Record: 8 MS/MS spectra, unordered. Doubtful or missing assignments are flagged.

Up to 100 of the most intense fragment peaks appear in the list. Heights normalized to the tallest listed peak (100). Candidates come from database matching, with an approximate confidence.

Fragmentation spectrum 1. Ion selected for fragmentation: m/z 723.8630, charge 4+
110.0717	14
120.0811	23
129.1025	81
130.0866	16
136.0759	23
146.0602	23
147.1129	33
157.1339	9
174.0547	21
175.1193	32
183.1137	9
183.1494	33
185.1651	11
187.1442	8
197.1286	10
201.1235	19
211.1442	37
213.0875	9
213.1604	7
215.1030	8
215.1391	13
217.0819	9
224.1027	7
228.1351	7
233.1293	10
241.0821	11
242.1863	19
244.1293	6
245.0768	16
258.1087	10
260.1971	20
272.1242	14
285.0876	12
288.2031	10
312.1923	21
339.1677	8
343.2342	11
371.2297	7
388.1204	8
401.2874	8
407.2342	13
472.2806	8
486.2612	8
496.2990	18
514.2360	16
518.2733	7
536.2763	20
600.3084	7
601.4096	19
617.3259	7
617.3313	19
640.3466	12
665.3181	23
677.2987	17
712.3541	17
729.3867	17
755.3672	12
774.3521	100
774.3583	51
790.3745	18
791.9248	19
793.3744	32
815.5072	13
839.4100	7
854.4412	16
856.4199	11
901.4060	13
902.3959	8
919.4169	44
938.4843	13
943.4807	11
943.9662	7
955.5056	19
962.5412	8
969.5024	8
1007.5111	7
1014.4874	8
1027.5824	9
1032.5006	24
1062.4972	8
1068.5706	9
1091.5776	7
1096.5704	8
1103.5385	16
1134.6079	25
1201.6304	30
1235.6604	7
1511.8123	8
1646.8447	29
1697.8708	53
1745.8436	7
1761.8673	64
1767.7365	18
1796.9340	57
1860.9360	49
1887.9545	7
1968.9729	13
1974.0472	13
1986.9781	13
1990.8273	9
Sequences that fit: {"LKEDNW[Trp->Kynurenin]EIVDASRPIDTIQEEM[Oxidation]LK": "fairly confident"}
Stretches of unproven order: L1-K2, N5-W6, A11-D16
Peaks accounted for:
  129.1025 y1-H2O
  130.0866 y1-NH3
  147.1129 y1
  242.1863 b2
  260.1971 y2
  343.2342 a3
  371.2297 b3
  407.2342 y3
  472.2806 y4-CH4SO
  486.2612 b4
  536.2763 y4
  665.3181 y5
  790.3745 b6
  793.3744 y6
  901.4060 b7-H2O
  902.3959 b7-NH3
  919.4169 b7
  1007.5111 y8
  1014.4874 b8-H2O
  1032.5006 b8
  1511.8123 y13-CH4SO
  1646.8447 y14
  1697.8708 y15-CH4SO
  1761.8673 y15
  1796.9340 y16-CH4SO
  1860.9360 y16
  1968.9729 b17-H2O
  1986.9781 b17

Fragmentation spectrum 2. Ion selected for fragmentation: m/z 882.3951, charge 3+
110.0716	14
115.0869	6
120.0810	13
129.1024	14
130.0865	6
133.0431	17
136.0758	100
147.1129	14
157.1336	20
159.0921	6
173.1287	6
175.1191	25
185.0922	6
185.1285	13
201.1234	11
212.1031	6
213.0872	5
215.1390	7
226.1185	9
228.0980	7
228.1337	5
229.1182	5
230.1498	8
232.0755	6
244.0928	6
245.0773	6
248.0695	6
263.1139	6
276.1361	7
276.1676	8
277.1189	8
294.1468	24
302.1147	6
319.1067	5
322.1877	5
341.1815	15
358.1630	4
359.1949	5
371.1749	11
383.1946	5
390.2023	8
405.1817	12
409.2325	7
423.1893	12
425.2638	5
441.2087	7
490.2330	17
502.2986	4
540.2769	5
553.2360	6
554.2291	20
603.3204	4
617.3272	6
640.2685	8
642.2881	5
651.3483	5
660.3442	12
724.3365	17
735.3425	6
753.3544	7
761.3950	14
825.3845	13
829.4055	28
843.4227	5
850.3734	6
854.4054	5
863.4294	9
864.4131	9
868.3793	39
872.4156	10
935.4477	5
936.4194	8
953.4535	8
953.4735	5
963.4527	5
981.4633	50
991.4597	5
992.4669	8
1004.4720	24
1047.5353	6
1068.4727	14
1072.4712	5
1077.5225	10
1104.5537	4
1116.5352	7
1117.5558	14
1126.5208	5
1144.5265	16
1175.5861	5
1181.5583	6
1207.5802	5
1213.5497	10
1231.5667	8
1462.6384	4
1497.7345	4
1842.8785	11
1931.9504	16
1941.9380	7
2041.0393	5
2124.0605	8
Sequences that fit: {"AATN[Deamidated]GHSIDIYSC[Carbamidomethyl]ALDQTGLMEM[Oxidation]K with an M+2 precursor": "fairly confident"}
Stretches of unproven order: A1-H6, C13-A14, G19-L20
Peaks accounted for:
  110.0716 imm H
  115.0869 a2
  129.1024 y1-H2O
  130.0865 y1-NH3
  133.0431 imm C(cam)
  136.0758 imm Y
  147.1129 y1
  157.1336 int. AL-CO
  173.1287 int. SI-CO
  185.1285 int. AL
  201.1234 int. SI
  212.1031 y3²⁺
  226.1185 b3-H2O
  229.1182 int. ID
  230.1498 y2-CH4SO
  232.0755 int. C[Carbamidomethyl]A
  244.0928 int. DQ
  248.0695 int. SC[Carbamidomethyl]
  276.1361 y2-H2O
  277.1189 b6²⁺
  294.1468 y2
  319.1067 int. SC[Carbamidomethyl]A
  359.1949 y3-CH4SO
  405.1817 y3-H2O
  423.1893 y3
  490.2330 y4-CH4SO
  553.2360 b6
  554.2291 y4
  603.3204 y5-CH4SO
  640.2685 b7
  724.3365 y6
  735.3425 b8-H2O
  753.3544 b8
  825.3845 y7
  850.3734 b9-H2O
  868.3793 b9
  935.4477 y8-H2O
  936.4194 y8-NH3
  953.4535 y8
  953.4735 a10
  963.4527 b10-H2O
  981.4633 b10
  1004.4720 y9-CH4SO
  1068.4727 y9
  1116.5352 a11
  1117.5558 y10-CH4SO
  1126.5208 b11-H2O
  1144.5265 b11
  1181.5583 y10
  1213.5497 b12-H2O
  1231.5667 b12
  1462.6384 b14

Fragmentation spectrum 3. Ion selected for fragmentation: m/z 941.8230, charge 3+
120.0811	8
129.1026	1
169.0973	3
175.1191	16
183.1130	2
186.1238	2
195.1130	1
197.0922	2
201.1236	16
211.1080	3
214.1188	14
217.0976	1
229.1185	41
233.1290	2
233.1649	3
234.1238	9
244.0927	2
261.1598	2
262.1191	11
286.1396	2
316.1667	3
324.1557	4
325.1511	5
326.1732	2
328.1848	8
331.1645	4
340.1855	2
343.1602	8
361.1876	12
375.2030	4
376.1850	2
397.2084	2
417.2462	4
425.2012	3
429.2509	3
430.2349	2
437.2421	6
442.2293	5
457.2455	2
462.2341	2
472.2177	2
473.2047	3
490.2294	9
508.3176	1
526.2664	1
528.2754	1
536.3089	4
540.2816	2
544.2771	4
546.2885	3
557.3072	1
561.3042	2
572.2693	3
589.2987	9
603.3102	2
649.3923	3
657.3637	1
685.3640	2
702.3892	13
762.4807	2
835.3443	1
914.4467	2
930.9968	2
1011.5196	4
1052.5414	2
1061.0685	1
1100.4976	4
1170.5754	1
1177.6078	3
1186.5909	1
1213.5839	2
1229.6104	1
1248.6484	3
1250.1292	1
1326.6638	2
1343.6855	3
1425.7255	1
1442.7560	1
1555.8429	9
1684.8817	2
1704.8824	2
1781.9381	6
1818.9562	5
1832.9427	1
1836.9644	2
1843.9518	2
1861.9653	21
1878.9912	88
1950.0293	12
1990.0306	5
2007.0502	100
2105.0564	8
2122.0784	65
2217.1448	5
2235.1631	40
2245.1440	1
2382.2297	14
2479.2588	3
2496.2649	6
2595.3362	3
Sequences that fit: {"VEVNFIN[Deamidated]GAPPELVLLGENDRELER": "confident"}
Stretches of unproven order: V1-E2, N7-G8, L15-N19, L23-E24
Peaks accounted for:
  120.0811 imm F
  169.0973 int. AP
  175.1191 y1
  186.1238 int. VN-CO
  195.1130 int. PP
  201.1236 a2
  211.1080 b2-H2O
  214.1188 int. VN
  229.1185 b2
  233.1649 int. FI-CO
  234.1238 int. NF-CO
  244.0927 int. EN
  261.1598 int. FI
  262.1191 int. NF
  286.1396 int. IN[Deamidated]G
  324.1557 int. PPE
  325.1511 int. EVN-H2O
  328.1848 b3
  340.1855 int. PEL
  343.1602 int. EVN
  361.1876 int. VNF
  375.2030 int. NFI
  376.1850 int. FIN[Deamidated]
  417.2462 y3
  425.2012 b4-NH3
  437.2421 int. PPEL
  442.2293 b4
  490.2294 int. EVNF
  528.2754 y4-H2O
  536.3089 int. PPELV
  546.2885 y4
  561.3042 a5
  572.2693 b5-NH3
  589.2987 b5
  649.3923 int. PPELVL
  702.3892 b6
  930.9968 y16-H2O²⁺
  1052.5414 y19-H2O²⁺
  1100.4976 y9-NH3
  1213.5839 y10-NH3
  1248.6484 y22²⁺
  1326.6638 y11-NH3
  1343.6855 y11
  1425.7255 y12-NH3
  1442.7560 y12
  1555.8429 y13
  1684.8817 y14
  1781.9381 y15
  1861.9653 y16-NH3
  1878.9912 y16
  1950.0293 y17
  1990.0306 b19-NH3
  2007.0502 b19
  2105.0564 b20-NH3
  2122.0784 b20
  2217.1448 y20-H2O
  2235.1631 y20
  2382.2297 y21
  2479.2588 y22-NH3
  2496.2649 y22
  2595.3362 y23

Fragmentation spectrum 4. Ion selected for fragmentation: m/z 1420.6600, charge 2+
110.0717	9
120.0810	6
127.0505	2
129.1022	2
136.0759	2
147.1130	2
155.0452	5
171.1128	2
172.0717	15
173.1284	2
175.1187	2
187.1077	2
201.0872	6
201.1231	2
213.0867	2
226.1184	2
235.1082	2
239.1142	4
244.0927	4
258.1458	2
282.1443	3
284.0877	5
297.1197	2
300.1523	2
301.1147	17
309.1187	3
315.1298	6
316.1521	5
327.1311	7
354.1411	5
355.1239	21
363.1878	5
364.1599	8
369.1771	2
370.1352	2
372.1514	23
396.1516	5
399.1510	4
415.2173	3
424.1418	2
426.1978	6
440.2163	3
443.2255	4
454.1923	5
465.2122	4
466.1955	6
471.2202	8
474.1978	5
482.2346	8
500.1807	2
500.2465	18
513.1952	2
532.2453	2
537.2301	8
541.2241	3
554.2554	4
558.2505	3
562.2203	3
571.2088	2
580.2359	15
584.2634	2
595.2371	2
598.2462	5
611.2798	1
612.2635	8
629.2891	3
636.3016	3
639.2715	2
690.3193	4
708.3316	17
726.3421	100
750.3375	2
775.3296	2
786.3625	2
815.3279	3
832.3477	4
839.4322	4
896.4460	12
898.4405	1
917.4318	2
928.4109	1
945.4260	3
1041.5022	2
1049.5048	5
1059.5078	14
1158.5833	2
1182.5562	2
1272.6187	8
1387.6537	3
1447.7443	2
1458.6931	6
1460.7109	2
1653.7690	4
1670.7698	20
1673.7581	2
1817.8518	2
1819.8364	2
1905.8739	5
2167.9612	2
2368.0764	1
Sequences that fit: {"GNEAVSLDFSFPDADNVYGIPEHTDK with an M+3 precursor": "confident"}
Stretches of unproven order: G1-N2, L7-D8, F9-S10, P12-D13, T24-D25
Peaks accounted for:
  110.0717 imm H
  120.0810 imm F
  129.1022 y1-H2O
  136.0759 imm Y
  147.1130 y1
  155.0452 b2-NH3
  171.1128 int. AV
  172.0717 b2
  173.1284 int. SL-CO
  187.1077 int. VS
  201.0872 int. EA
  201.1231 int. SL
  213.0867 int. PD
  235.1082 int. FS
  239.1142 int. HT
  244.0927 int. NE
  258.1458 int. AVS
  284.0877 b3-NH3
  297.1197 int. NEA-H2O
  301.1147 b3
  315.1298 int. NEA
  316.1521 int. SLD
  354.1411 b4-H2O
  355.1239 b4-NH3
  363.1878 y3
  364.1599 int. PEH
  372.1514 b4
  399.1510 int. PDAD
  415.2173 int. VSLD
  443.2255 a5
  454.1923 b5-NH3
  465.2122 int. PEHT
  471.2202 b5
  482.2346 y4-H2O
  500.2465 y4
  513.1952 int. PDADN
  541.2241 b6-NH3
  558.2505 b6
  580.2359 int. PEHTD
  611.2798 y5-H2O
  612.2635 y5-NH3
  629.2891 y5
  708.3316 y6-H2O
  726.3421 y6
  786.3625 b8
  839.4322 y7
  896.4460 y8
  1041.5022 y9-H2O
  1059.5078 y9
  1158.5833 y10
  1272.6187 y11
  1387.6537 y12
  1458.6931 y13
  1670.7698 y15
  1817.8518 y16

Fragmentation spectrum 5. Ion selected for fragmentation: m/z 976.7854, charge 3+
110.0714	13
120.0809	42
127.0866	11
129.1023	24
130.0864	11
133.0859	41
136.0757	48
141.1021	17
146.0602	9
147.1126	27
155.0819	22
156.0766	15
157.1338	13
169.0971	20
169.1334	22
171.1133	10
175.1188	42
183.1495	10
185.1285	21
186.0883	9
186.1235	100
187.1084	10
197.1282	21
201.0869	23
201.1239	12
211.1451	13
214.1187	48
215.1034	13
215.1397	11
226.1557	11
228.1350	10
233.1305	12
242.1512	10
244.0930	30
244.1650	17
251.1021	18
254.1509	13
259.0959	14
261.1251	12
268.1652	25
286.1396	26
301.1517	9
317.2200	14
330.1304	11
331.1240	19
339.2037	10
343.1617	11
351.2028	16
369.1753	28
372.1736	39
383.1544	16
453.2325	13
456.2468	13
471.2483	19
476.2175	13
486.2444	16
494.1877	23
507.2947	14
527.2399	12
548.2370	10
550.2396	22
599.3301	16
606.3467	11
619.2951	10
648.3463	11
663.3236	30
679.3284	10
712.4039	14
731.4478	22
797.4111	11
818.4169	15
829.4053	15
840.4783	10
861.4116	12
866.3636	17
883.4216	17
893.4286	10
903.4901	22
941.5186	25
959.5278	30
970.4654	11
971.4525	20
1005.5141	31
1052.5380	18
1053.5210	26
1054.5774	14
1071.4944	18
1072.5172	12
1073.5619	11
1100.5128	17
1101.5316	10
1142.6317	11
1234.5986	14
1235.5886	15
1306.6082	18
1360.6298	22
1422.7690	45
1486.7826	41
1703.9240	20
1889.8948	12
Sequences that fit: {"ANGEGHLN[Deamidated]VLGTGLDQDYTSGEMIMFR with an M+2 precursor": "doubtful", "ANGEGHLNVLGTGLDQ[Deamidated]DYTSGEMIMFR with an M+2 precursor": "doubtful", "AN[Deamidated]GEGHLNVLGTGLDQDYTSGEMIMFR with an M+2 precursor": "doubtful"}
Peaks accounted for (top candidate):
  110.0714 imm H
  120.0809 imm F
  136.0757 imm Y
  175.1188 y1
  186.0883 b2
  453.2325 y3
  527.2399 y9-H2O²⁺
  679.3284 b7
  883.4216 y7
  893.4286 b9
  970.4654 y8
  1071.4944 y9

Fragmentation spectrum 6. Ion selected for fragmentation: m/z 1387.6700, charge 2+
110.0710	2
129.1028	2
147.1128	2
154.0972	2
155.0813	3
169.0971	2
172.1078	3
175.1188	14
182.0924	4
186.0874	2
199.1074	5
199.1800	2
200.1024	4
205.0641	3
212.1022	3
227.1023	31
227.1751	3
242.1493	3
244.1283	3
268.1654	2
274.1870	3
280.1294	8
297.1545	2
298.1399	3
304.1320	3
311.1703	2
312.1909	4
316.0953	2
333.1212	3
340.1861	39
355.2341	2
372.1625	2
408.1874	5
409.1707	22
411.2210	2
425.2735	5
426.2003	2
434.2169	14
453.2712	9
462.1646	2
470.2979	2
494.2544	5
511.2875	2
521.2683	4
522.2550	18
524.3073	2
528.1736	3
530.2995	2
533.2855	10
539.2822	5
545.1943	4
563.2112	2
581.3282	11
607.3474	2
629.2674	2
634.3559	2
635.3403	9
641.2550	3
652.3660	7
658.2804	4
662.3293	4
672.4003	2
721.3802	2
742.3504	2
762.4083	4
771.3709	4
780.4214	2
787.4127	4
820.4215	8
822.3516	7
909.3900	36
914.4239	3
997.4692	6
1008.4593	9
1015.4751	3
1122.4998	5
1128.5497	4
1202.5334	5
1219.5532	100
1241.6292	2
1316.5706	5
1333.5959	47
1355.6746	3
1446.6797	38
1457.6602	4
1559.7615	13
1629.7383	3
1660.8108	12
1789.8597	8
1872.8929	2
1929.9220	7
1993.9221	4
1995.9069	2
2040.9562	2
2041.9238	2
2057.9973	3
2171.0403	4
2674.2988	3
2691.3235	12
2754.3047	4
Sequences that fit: {"QAPELLQGM[Oxidation]ETILNPNVSC[Carbamidomethyl]EVC[Carbamidomethyl]VR with an M+1 precursor": "confident"}
Stretches of unproven order: Q1-A2, G8-M9
Peaks accounted for:
  169.0971 int. AP
  172.1078 a2
  175.1188 y1
  182.0924 b2-H2O
  186.0874 int. QG
  199.1074 int. PE-CO
  199.1800 int. LL-CO
  200.1024 b2
  205.0641 int. GM[Oxidation]
  212.1022 int. NP
  227.1023 int. PE
  227.1751 int. LL
  242.1493 int. LQ
  274.1870 y2
  280.1294 b3-NH3
  297.1545 b3
  298.1399 int. APE
  311.1703 int. PNV
  333.1212 int. QGM[Oxidation]
  340.1861 int. PEL
  355.2341 int. LLQ
  408.1874 b4-H2O
  409.1707 b4-NH3
  411.2210 int. APEL
  426.2003 b4
  434.2169 y3
  453.2712 int. PELL
  462.1646 int. QGM[Oxidation]E
  511.2875 a5
  521.2683 b5-H2O
  522.2550 b5-NH3
  533.2855 y4
  539.2822 b5
  581.3282 int. PELLQ
  634.3559 b6-H2O
  635.3403 b6-NH3
  652.3660 b6
  662.3293 y5
  762.4083 b7-H2O
  780.4214 b7
  820.4215 b8-NH3
  822.3516 y6
  909.3900 y7
  1008.4593 y8
  1122.4998 y9
  1202.5334 y10-NH3
  1219.5532 y10
  1316.5706 y11-NH3
  1333.5959 y11
  1446.6797 y12
  1559.7615 y13
  1660.8108 y14
  1789.8597 y15
  1872.8929 y16-CH4SO
  1929.9220 y17-CH4SO
  1993.9221 y17
  2171.0403 y19-CH4SO

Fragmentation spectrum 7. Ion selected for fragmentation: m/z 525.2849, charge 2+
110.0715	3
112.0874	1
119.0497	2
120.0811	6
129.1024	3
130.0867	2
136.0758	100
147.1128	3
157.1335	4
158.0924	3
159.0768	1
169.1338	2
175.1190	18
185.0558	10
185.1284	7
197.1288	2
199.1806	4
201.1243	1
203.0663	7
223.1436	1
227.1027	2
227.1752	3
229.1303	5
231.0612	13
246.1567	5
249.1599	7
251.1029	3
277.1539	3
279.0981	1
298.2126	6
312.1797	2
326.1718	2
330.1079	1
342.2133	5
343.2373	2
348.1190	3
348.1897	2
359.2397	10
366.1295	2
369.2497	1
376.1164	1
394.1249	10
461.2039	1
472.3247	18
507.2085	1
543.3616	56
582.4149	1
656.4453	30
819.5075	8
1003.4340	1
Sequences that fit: {"N[Deamidated]DYLAILAR": "confident"}
Stretches of unproven order: N1-D2
Peaks accounted for:
  112.0874 imm R-NH3
  136.0758 imm Y
  157.1335 int. LA-CO
  158.0924 y1-NH3
  175.1190 y1
  185.1284 int. LA
  199.1806 int. IL-CO
  203.0663 a2
  227.1752 int. IL
  229.1303 y2-NH3
  231.0612 b2
  246.1567 y2
  249.1599 int. YL-CO
  251.1029 int. DY-CO
  277.1539 int. YL
  279.0981 int. DY
  298.2126 int. LAI
  342.2133 y3-NH3
  348.1897 int. YLA
  359.2397 y3
  366.1295 a3
  369.2497 int. AILA
  376.1164 b3-H2O
  394.1249 b3
  472.3247 y4
  507.2085 b4
  543.3616 y5
  656.4453 y6
  819.5075 y7

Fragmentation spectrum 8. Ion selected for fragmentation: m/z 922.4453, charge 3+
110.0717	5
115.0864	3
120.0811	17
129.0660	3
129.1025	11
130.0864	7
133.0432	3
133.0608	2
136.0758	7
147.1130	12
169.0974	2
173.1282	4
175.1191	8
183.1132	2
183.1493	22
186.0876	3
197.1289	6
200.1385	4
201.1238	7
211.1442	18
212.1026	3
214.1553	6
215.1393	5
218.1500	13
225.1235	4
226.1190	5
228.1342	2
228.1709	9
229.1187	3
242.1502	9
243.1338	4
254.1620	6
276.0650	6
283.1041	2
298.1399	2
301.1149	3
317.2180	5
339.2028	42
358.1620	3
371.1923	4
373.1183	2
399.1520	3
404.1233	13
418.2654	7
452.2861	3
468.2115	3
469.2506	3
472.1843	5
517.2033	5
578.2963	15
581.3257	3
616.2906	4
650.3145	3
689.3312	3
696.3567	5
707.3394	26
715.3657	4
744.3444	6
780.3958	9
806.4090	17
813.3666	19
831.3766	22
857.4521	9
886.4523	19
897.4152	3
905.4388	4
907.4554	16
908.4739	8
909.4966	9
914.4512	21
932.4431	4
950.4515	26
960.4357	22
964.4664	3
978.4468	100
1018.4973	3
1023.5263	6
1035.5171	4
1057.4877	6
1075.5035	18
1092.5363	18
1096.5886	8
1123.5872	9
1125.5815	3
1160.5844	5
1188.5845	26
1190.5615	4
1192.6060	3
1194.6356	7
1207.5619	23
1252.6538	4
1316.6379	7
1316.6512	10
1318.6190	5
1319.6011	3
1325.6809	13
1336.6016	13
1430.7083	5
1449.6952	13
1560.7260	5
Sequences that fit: {"RPSQM[Oxidation]QSFPLQLEN[Deamidated]GQTVEC[Carbamidomethyl]TVAK": "fairly confident"}
Stretches of unproven order: R1-P2, S3-Q4
Peaks accounted for:
  120.0811 imm F
  129.1025 y1-H2O
  130.0864 y1-NH3
  133.0432 imm C(cam)
  147.1130 y1
  183.1493 int. PL-CO
  186.0876 int. GQ
  200.1385 y2-H2O
  201.1238 y2-NH3
  211.1442 int. PL
  214.1553 int. LQ-CO
  215.1393 int. LE-CO
  218.1500 y2
  225.1235 int. LE-H2O
  229.1187 int. VE
  242.1502 int. LQ
  243.1338 int. LE
  254.1620 b2
  301.1149 int. N[Deamidated]GQ
  317.2180 y3
  339.2028 int. PLQ
  358.1620 int. LEN[Deamidated]
  371.1923 int. QLE
  418.2654 y4
  452.2861 int. PLQL
  469.2506 b4
  578.2963 y5
  581.3257 int. PLQLE
  616.2906 b5
  650.3145 b11-NH3²⁺
  689.3312 y6-H2O
  696.3567 int. PLQLEN[Deamidated]
  707.3394 y6
  715.3657 b12²⁺
  744.3444 b6
  806.4090 y7
  813.3666 b7-H2O
  831.3766 b7
  907.4554 y8
  914.4512 b8-CH4SO
  950.4515 a8
  960.4357 b8-H2O
  978.4468 b8
  1018.4973 y9-NH3
  1035.5171 y9
  1057.4877 b9-H2O
  1075.5035 b9
  1092.5363 y10
  1160.5844 a10
  1188.5845 b10
  1207.5619 y11
  1316.6379 b11
  1336.6016 y12
  1449.6952 y13
  1560.7260 y14-NH3

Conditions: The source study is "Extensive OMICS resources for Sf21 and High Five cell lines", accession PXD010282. The study covers Spodoptera frugiperda and Trichoplusia ni. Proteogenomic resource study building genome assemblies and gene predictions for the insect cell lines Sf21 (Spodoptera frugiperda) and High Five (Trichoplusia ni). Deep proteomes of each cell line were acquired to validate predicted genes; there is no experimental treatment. Proteins were subjected to digestion with trypsin. Charge deconvolution was applied to those fragments whose charge was readable.